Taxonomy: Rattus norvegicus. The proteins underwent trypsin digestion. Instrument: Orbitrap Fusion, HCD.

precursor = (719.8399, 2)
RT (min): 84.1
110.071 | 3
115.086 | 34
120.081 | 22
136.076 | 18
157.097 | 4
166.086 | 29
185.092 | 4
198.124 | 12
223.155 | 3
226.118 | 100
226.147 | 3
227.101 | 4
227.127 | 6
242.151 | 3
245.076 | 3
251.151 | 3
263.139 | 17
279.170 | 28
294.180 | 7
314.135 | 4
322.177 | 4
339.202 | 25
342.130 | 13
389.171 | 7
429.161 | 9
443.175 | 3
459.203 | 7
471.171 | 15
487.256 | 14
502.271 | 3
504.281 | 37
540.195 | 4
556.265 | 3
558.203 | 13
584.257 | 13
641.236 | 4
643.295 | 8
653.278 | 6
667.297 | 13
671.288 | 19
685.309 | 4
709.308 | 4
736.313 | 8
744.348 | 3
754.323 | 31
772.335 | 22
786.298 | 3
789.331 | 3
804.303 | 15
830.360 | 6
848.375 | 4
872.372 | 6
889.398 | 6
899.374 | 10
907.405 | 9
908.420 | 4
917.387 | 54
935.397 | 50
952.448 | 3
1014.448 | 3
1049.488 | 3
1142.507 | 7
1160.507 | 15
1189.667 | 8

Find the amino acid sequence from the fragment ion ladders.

At charge 2+, a precursor m/z of 719.8399 gives a neutral mass of 1437.665 Da.

For the y series, read from the C-terminus and start from water plus a proton (19.018):
y1 166.086: +147.068 = F
y2 279.170: +113.084 = L/I
y4 504.281: +225.111 = a mass that would fit P + Q
The whole peptide (MH+) lies 934.39 above the last y ion, matching a gap that this step does not resolve

Take a proton (1.007) as the start and read the b series from the N-terminus:
b2 185.092: +184.085 = a mass that would fit P + S
b3 314.135: +129.043 = E
b4 429.161: +115.026 = D
b5 558.203: +129.042 = E
b6 671.288: +113.085 = L/I
b7 772.335: +101.047 = T
b8 935.397: +163.062 = Y
b10 1160.507: +225.110 = a mass that would fit P + Q
Final b -> MH+ less water: 260.15 = a mass that would fit F + L/I

What the steps support is (184.085 Da)EDELTY(225.110 Da)LF; they leave the rest open. Leu and Ile weigh the same, so both are written L.

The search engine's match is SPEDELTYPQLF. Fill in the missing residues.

184.085 = SP (calculated 184.085)
225.110 = PQ (calculated 225.111)
Its calculated mass is 1437.666 Da, and the precursor gives 1437.665.

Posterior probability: 99%
Peak assignments:
120.081,immonium F
136.076,immonium Y
157.097,a2
166.086,y1
185.092,b2
198.124,PQ-CO internal
226.118,PQ internal
227.101,PE internal
242.151,QL internal
245.076,ED internal
279.170,y2
314.135,b3
339.202,PQL internal
342.130,PED internal
429.161,b4
471.171,PEDE internal
487.256,y4-NH3
504.281,y4
540.195,b5-H2O
558.203,b5
584.257,PEDEL internal
643.295,a6
653.278,b6-H2O
671.288,b6
754.323,b7-H2O
772.335,b7
907.405,a8
917.387,b8-H2O
935.397,b8
1014.448,b9-H2O
1142.507,b10-H2O
1160.507,b10